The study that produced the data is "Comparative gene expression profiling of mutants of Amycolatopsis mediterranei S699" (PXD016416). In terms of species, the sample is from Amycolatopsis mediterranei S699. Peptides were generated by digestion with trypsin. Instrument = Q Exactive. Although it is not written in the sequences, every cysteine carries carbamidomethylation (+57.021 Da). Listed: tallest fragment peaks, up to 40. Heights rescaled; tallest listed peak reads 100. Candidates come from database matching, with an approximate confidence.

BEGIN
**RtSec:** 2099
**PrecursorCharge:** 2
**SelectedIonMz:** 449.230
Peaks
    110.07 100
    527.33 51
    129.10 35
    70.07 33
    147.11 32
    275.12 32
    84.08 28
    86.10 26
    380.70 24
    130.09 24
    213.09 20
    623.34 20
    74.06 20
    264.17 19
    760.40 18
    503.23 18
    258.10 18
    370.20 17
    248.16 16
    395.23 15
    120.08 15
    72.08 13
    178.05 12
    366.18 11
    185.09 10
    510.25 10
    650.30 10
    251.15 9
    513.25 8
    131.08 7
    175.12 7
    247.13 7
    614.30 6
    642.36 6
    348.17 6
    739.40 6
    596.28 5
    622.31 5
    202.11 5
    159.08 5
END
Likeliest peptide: HHLDFTK
Confidence: probable, 90%
PTMs: none; Elemental formula: C41H60N12O11; Monoisotopic mass: 896.4505 Da; Backbone bonds with an ion: 6 of 6; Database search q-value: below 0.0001; Protein's organism: Amycolatopsis mediterranei; Measured neutral mass: 896.445 Da
Peak assignments: 74.06 Imm-T, 84.08 Imm-K-17, 86.10 Imm-L/I, 110.07 Imm-H, 120.08 Imm-F, 129.10 y1-18, 130.09 y1-17, 147.11 y1, 247.13 a2, 248.16 y2, 251.15 internal-HL, 275.12 b2, 366.18 internal-HLD, 380.70 y6(2+), 395.23 y3, 503.23 b4, 510.25 y4, 513.25 internal-HLDF, 622.31 a5, 623.34 y5, 650.30 b5, 760.40 y6